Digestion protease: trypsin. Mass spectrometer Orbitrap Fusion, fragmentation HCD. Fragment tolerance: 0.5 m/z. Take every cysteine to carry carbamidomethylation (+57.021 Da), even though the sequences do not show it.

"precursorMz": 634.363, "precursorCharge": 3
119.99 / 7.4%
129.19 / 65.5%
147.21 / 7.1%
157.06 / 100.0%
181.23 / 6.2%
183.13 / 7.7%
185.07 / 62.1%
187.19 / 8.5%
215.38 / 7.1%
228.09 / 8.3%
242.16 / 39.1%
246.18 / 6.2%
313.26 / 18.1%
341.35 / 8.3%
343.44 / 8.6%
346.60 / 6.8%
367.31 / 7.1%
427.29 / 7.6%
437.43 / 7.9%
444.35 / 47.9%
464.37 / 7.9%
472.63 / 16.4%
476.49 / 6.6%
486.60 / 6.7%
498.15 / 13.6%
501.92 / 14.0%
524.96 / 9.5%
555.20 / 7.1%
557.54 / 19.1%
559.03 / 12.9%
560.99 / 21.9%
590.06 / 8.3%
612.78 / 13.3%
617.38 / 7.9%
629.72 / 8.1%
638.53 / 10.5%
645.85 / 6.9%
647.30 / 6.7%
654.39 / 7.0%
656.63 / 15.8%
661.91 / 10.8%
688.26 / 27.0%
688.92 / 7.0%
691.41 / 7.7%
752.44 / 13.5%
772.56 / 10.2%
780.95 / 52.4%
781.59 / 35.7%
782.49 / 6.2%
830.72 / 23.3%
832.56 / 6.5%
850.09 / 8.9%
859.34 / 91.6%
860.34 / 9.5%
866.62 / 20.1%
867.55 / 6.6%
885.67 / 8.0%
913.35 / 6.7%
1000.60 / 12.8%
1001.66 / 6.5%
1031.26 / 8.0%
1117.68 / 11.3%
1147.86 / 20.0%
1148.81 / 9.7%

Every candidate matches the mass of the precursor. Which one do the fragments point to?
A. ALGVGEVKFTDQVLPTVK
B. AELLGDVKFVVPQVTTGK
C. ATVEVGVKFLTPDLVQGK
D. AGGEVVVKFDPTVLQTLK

A
A count of matched b and y ions gives 19 for A, 3 for B, 5 for C and 7 for D.

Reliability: 99%
Fragment matches:
mz,ion
119.99,F immonium
129.19,y1-H2O
147.21,y1
157.06,a2
185.07,b2
242.16,b3
246.18,y2
313.26,a4
341.35,b4
427.29,y4-NH3
444.35,y4
501.92,b10^2
557.54,y5
638.53,y11^2 or y6-H2O
656.63,y6
688.26,y12^2
752.44,y13^2
780.95,y14^2
830.72,y15^2
850.09,y16-H2O^2
859.34,y16^2
1000.60,y9
1001.66,y9 iso1
1117.68,b11
1147.86,y10
1148.81,y10 iso1